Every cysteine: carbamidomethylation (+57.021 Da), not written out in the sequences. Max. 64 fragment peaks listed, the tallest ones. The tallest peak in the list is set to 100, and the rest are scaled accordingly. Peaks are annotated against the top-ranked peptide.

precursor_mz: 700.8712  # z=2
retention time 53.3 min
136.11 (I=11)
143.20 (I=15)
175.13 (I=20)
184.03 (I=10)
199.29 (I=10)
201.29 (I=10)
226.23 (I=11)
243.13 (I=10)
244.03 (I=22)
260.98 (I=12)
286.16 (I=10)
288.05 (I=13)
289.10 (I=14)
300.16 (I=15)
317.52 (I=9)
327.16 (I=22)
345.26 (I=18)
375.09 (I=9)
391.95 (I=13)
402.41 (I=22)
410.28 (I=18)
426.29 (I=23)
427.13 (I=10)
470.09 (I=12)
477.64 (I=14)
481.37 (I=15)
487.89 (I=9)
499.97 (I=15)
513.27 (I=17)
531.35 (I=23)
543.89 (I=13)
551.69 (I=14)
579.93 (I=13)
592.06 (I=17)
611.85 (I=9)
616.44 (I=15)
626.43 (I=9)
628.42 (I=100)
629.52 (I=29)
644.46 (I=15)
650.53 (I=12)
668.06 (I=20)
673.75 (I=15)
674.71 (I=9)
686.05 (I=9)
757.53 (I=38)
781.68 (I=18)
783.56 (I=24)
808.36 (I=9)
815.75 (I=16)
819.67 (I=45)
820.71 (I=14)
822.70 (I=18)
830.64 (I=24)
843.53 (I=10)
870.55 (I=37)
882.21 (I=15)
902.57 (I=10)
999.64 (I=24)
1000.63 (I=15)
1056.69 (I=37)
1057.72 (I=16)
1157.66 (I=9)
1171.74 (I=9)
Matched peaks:
y6	628.42
y7	757.53
y8	870.55
y10	1056.69
y6 M+1	629.52
y9	999.64
b6 or y5	531.35
b4-18	327.16
b5	402.41
y1	175.13
b4	345.26
b6-18	513.27
y10 M+1	1057.72
b7	644.46
y9 M+1	1000.63
a7	616.44
b3-18	226.23
y11	1157.66
b7-18	626.43
Best hit: SGVTGEIEPGLSVR, firm, 99%
PTMs: none | Molecular formula: C59H101N17O22 | Mass error: -2.0 ppm | Share of listed intensity explained: 43% | Cleavages seen: 7 of 13

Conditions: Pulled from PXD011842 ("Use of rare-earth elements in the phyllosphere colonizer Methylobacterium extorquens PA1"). Sample origin: Methylorubrum extorquens PA1. Recorded for this sample: strain: PA1; material: bacterial cells. Proteolytic enzyme: trypsin. Fragment spectra were generated by HCD and measured on Orbitrap Fusion. Low-resolution MS/MS; allow 0.5 m/z on fragment masses.